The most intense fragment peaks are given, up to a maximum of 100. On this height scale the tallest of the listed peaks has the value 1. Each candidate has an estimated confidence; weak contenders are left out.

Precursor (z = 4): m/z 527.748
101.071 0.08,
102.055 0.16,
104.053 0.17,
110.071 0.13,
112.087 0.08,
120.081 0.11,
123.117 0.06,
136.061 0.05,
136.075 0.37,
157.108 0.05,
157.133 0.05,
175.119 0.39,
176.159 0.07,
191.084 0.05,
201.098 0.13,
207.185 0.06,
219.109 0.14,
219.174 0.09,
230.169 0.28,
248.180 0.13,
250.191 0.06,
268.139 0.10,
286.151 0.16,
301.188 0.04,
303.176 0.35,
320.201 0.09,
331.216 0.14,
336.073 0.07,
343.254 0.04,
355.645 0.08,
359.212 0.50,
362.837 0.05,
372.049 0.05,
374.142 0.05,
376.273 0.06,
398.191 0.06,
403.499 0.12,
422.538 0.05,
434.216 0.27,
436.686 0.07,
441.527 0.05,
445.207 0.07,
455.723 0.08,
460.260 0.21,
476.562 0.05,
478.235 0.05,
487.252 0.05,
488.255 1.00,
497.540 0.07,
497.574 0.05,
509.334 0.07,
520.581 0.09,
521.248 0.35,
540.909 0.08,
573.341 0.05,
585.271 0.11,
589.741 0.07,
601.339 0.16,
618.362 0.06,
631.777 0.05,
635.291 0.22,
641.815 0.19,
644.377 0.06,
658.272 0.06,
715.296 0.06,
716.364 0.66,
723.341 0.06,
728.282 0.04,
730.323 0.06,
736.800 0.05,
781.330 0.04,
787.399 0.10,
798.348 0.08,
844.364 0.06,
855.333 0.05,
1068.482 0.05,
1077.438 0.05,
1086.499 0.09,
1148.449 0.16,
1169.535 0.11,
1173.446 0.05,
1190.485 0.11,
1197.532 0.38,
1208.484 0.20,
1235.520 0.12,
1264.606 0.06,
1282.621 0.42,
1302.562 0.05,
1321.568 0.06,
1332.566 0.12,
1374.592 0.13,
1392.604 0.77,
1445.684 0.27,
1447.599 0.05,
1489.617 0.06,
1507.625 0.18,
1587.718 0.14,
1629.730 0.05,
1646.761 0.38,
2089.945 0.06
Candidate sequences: none found
Precursor neutral mass: 2106.963 Da

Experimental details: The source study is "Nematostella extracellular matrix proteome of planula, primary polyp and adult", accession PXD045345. Material from Nematostella vectensis was analysed. Sample conditions: material: decellularized mesoglea (extracellular matrix). The enzyme used for digestion was trypsin. These spectra were measured on Q Exactive.